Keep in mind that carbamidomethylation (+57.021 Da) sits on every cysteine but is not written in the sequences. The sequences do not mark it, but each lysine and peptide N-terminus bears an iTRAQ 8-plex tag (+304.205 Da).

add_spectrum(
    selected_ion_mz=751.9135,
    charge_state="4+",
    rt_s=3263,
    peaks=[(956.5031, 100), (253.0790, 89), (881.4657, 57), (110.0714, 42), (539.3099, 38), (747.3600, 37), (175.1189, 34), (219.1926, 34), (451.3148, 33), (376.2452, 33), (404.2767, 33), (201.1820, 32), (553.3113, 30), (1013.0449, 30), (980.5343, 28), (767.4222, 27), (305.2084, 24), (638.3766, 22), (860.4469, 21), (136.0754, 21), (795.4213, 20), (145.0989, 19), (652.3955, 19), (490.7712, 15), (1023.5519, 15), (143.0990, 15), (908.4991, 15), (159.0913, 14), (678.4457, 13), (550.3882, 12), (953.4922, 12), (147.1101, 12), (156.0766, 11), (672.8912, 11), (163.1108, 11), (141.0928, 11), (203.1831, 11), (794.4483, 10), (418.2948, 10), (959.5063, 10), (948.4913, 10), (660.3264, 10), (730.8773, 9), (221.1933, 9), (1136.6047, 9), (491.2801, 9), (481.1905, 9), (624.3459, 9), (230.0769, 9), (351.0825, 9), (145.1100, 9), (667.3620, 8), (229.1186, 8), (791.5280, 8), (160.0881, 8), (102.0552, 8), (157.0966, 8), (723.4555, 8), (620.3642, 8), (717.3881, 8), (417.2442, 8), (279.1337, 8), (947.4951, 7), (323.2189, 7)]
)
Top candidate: AYIDNVLPIRPCISEVLSNEIER, 0.90
Calculated mass: 3003.6006 Da | Error: +8.1 ppm | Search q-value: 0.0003 | Measured neutral mass: 3003.625 Da
Peak identities: 175.1189 y1, 417.2442 y3, 660.3264 y5, 747.3600 y6, 860.4469 y7, 959.5063 y8, 956.5031 y16++, 1013.0449 y17++, 376.2452 b1, 539.3099 b2, 652.3955 b3, 767.4222 b4, 881.4657 b5, 980.5343 b6, 1023.5519 b15++, 947.4951 y16-H2O++, 229.1186 int. ID, 230.0769 int. DN, 102.0552 imm(E), 136.0754 imm(Y)
Probably mixed in: VFEDLPNFGHIQVK [z=3] - 451.3148 y1, 550.3882 y2, 678.4457 y3, 791.5280 y4, 795.4213 b4, 908.4991 b5

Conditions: The biological source of the sample is Penaeus vannamei. Conditions of this sample: material: hepatopancreas; treatment: white spot syndrome virus infection; time: 12 h post infection. The protein sample was treated with trypsin for digestion. Analysis was carried out on Q Exactive HF.